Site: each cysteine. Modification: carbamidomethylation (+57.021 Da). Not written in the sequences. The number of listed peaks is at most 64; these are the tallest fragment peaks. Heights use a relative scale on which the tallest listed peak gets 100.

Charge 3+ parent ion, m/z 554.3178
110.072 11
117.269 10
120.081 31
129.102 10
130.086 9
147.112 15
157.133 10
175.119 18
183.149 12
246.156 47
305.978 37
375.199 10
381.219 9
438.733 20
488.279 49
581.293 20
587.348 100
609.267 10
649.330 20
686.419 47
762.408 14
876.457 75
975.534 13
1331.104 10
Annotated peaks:
- imm H, 110.072
- y1, 175.119
- y2, 246.156
- y3, 375.199
- b8^2, 438.733
- y4, 488.279
- y5, 587.348
- b6, 649.330
- y6, 686.419
- b7, 762.408
- b8, 876.457
- b9, 975.534
First choice: [Delta:H(2)C(2)]-LLHDSGLNVVVLEAR, probability 0.75 or other, probability 0.25
Observed mass: 1659.932 Da

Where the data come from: Organism(s): Homo sapiens. Recorded for this sample: run type: fraction series; material: kidney cortex biopsy, pooled; fraction: gel slice 12. The digestion used trypsin. Acquisition was done on Q Exactive HF.